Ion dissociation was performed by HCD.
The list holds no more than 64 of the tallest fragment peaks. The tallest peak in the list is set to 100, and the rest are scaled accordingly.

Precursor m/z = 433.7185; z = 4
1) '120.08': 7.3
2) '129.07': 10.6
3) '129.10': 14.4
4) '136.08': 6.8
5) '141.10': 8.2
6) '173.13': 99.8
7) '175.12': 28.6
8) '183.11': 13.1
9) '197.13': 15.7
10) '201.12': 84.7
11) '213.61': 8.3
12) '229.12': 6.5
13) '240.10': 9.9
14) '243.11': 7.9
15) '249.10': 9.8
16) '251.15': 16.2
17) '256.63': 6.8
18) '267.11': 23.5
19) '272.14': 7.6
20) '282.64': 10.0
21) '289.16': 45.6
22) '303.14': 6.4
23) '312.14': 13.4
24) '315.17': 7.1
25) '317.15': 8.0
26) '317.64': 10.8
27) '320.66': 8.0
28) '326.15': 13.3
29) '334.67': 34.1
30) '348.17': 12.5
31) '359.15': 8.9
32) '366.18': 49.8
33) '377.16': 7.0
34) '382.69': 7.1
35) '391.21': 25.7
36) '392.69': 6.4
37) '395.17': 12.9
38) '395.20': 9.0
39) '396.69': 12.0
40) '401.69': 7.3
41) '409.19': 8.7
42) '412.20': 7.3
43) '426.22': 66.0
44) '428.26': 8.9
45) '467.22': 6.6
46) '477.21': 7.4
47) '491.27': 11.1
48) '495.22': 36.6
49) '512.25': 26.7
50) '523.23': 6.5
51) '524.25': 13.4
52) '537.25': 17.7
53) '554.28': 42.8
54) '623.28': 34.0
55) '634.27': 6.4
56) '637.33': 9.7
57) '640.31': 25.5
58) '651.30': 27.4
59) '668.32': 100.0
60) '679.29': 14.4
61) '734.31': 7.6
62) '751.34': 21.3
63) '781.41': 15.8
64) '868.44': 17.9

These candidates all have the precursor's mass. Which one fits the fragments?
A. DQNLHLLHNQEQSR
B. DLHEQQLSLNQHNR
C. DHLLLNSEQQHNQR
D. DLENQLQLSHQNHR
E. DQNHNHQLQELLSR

Chosen: B (DLHEQQLSLNQHNR). Count the b and y ions that match: 1 for A, 17 for B, 3 for C, 5 for D and 1 for E.

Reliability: very strong, 99%
Explained peaks: y(1) at 175.12, a(2) at 201.12, y(3)²⁺ at 213.61, b(2) at 229.12, internal NQ at 243.11, internal HE-H2O at 249.10, internal LH at 251.15, internal HE at 267.11, y(2)-NH3 at 272.14, y(2) at 289.16, b(5)-H2O²⁺ at 303.14, b(5)²⁺ at 312.14, internal SLN at 315.17, y(5)-NH3²⁺ at 326.15, y(5)²⁺ at 334.67, b(3)-H2O at 348.17, b(3) at 366.18, internal HEQ-H2O at 377.16, y(6)-NH3²⁺ at 382.69, y(6)²⁺ at 391.21, internal HEQ at 395.17, y(3)-NH3 at 409.19, y(3) at 426.22, b(8)-H2O²⁺ at 467.22, b(4)-H2O at 477.21, y(8)²⁺ at 491.27, b(4) at 495.22, internal HEQQ at 523.23, y(4)-NH3 at 537.25, y(4) at 554.28, b(5) at 623.28, y(5)-NH3 at 651.30, y(5) at 668.32, b(6)-NH3 at 734.31, b(6) at 751.34, y(6) at 781.41, y(7) at 868.44